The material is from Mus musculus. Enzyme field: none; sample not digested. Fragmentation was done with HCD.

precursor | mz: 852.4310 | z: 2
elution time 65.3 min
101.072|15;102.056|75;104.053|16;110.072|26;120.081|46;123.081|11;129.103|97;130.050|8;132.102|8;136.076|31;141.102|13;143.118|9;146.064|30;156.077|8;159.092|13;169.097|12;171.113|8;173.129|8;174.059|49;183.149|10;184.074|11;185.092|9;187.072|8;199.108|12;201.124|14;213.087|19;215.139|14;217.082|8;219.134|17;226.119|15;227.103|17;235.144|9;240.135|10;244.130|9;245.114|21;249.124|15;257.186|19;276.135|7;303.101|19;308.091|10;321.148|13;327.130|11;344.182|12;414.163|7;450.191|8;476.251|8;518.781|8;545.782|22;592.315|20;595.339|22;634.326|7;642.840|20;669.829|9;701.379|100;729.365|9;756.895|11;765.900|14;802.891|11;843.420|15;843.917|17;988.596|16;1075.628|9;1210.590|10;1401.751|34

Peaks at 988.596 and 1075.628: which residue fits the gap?
Between the peaks lies a gap of 87.032, matching serine (S), for which the residue mass is 87.032.

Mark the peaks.
701.379 is y12++; 102.056 is imm E; 174.059 is b1; 120.081 is imm F; 1401.751 is y12; 146.064 is a1; 595.339 is y10++; 303.101 is b2; 843.917 is precursor-NH3++; 219.134 is y2; 104.053 is imm M; 988.596 is y8; 843.420 is precursor-H2O++; 101.072 is imm Q; 765.900 is y13++; 201.124 is y2-H2O; 756.895 is y13-H2O++; 327.130 is int PDN; 1210.590 is b10; 669.829 is b11++; 1075.628 is y9; 476.251 is y4-H2O; 414.163 is int PDNS

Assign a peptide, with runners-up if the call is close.
[Acetyl]-MEPDNSPRKIQFTV (0.99)

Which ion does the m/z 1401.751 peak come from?
m/z 1401.751 represents y12, namely the last 12 residues (PDNSPRKIQFTV), charge 1+.